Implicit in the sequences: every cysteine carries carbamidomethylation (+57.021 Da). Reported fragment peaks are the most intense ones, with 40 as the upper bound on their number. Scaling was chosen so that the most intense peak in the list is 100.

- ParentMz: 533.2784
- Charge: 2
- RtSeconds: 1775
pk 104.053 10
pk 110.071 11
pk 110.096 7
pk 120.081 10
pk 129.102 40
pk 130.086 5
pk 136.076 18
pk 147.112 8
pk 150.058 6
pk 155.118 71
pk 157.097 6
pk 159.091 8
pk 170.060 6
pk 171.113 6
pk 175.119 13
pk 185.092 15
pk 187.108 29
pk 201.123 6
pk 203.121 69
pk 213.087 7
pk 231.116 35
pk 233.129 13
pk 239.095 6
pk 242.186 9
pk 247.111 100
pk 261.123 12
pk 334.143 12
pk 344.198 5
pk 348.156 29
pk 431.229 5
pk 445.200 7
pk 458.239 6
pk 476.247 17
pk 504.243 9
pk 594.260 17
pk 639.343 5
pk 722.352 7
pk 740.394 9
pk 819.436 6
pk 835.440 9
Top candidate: VMIKPYSPM
P(correct): 0.99
Modifications: none; Formula: C49H80N10O12S2; Precursor error: +2.2 ppm; Bonds covered: 6 of 8; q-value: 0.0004; Observed mass: 1064.542 Da; Residues whose order the peaks leave open: V1-M2, P5-Y6
Identified fragments: {"Imm-M": 104.053, "Imm-Y": 136.076, "y1": 150.058, "SP-CO internal": 157.097, "SP internal": 185.092, "a2": 203.121, "b2": 231.116, "PY-CO internal": 233.129, "IK internal": 242.186, "y2": 247.111, "PY internal": 261.123, "y3": 334.143, "b3": 344.198, "PYS internal": 348.156, "KPYS internal": 476.247, "y5": 594.260, "y6": 722.352, "b7": 819.436, "y7": 835.440}

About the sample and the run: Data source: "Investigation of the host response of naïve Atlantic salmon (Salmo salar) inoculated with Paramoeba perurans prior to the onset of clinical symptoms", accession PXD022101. The sample was prepared from Salmo salar. Sample details: material: blood serum. Enzymatic digestion was performed using trypsin. Mass spectrometer Q Exactive, fragmentation HCD.